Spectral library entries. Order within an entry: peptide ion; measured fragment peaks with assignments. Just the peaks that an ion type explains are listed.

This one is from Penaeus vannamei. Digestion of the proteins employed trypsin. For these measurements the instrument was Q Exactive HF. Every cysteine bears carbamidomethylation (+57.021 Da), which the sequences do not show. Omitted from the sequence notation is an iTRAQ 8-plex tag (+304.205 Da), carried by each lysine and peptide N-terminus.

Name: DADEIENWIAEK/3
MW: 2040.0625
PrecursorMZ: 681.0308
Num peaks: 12
102.055 14 imm. E
159.091 100 imm. W
420.236 15 b1
451.315 65 y1
580.358 37 y2
606.302 20 b3
651.396 52 y3
735.344 36 b4
764.479 15 y4
848.426 19 b5
977.470 17 b6
1091.512 33 b7
Confidence in the match: almost certain

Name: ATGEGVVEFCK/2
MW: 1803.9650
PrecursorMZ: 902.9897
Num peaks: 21
133.043 11 imm. C(cam)
348.252 11 a1
376.247 100 b1
451.315 51 y1
459.285 11 b2-H2O
477.296 19 b2
534.319 10 b3
611.346 22 y2
663.360 29 b4
720.383 32 b5
758.413 26 y3
791.458 15 a6
819.450 48 b6
887.461 21 y4
918.517 35 b7
986.529 17 y5
1047.561 27 b8
1142.616 14 y7
1194.628 12 b9
1328.682 9 y9
1429.718 15 y10
Confidence in the match: almost certain

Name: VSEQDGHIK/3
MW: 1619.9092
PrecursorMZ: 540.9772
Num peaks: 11
110.071 83 imm. H
305.209 24 tag ion
351.233 18 y3++
379.744 13 y4++
451.316 100 y1
491.310 12 b2
529.263 29 b7++
534.966 10 parent-H2O+++
564.399 51 y2
863.438 16 b5
920.457 17 b6
Confidence in the match: almost certain

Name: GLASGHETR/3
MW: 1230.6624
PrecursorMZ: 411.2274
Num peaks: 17
102.055 9 imm. E
110.071 100 imm. H
175.120 33 y1
271.636 34 y4++
276.166 28 y2
300.147 13 y5++
343.662 12 y6++
362.230 85 b1
405.209 27 y3
447.322 21 a2
475.316 58 b2
542.267 9 y4
546.352 13 b3
599.291 19 y5
686.320 31 y6
690.413 8 b5
757.356 15 y7
Confidence in the match: almost certain

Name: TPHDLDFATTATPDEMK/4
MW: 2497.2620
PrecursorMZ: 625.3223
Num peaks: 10
110.071 27 imm. H
406.258 28 b1
451.314 100 y1
462.243 26 y5++
492.257 82 b6++
565.793 58 b7++
582.355 26 y2
601.310 41 b8++
642.829 31 b9-H2O++
826.424 18 y4
Confidence in the match: almost certain